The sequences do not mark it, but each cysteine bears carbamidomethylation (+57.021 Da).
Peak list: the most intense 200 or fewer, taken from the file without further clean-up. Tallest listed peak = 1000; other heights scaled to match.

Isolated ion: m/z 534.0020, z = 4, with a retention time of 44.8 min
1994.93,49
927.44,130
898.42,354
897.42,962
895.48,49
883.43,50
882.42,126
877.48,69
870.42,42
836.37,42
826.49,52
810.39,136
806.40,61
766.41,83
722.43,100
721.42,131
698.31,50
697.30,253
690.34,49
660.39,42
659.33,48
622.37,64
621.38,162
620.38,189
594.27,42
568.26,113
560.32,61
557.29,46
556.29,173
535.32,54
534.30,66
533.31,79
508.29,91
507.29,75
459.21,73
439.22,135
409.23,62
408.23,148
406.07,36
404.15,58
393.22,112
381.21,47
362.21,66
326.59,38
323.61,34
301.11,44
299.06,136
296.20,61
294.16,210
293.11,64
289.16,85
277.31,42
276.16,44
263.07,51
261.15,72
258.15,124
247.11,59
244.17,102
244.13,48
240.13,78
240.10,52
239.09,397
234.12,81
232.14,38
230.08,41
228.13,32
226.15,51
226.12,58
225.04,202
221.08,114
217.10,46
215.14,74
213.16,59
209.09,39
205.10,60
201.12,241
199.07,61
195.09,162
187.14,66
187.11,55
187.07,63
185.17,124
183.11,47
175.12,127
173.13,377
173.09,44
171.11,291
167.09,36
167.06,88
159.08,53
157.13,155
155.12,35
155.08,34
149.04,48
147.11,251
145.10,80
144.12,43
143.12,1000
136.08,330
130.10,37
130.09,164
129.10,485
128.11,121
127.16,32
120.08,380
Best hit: GHVVYIDDDKGPM[+15.9949]CQLNR, 90%
Modified residues: oxidation on M13 | Formula: C89H141N27O30S2 | Theoretical neutral mass: 2131.9779 Da | Explained intensity: 12% | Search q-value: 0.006
Explained peaks: 136.08 is imm. Y | 294.16 is b3 | 556.29 is b5 | 195.09 is b2 | 927.44 is y8-CH4SO | 175.12 is y1 | 393.22 is b4 | 289.16 is y2 | 459.21 is y7-NH3^2+ | 690.34 is y5 | 557.29 is b5 13C | 167.09 is a2

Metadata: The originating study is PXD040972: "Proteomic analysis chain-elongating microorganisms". Cleavage enzyme: trypsin. Measured on Q Exactive (HCD).